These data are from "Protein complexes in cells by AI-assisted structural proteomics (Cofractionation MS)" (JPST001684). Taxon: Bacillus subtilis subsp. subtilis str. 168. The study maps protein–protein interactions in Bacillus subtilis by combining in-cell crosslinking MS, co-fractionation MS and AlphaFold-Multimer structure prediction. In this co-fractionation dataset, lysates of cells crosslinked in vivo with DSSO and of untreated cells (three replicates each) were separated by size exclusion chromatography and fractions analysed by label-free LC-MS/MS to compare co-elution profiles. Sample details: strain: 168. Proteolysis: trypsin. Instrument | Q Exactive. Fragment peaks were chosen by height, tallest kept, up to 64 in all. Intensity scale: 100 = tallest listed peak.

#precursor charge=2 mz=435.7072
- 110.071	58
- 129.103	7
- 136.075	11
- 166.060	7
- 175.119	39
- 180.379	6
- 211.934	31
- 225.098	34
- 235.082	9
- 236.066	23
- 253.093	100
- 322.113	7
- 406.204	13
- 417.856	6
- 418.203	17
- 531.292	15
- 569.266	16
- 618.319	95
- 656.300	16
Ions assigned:
mz,ion
175.119,y(1) +R
418.203,y(3) +NE
531.292,y(4) +L
618.319,y(5) +S
253.093,b(2) +DH
235.082,b(2)-18
322.113,b(3)-18
225.098,a(2)
110.071,H immonium
Suggested sequence: DHSLNER (0.99)
Modifications: none; Molecular formula: C34H55N13O14; Theoretical neutral mass: 869.3991 Da; Mass error: +0.8 ppm; Matched intensity: 73%; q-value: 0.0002; Protein match: Ribonuclease Y (rny, O31774); Residues: 116-122; Species: Bacillus subtilis; Measured neutral mass: 869.400 Da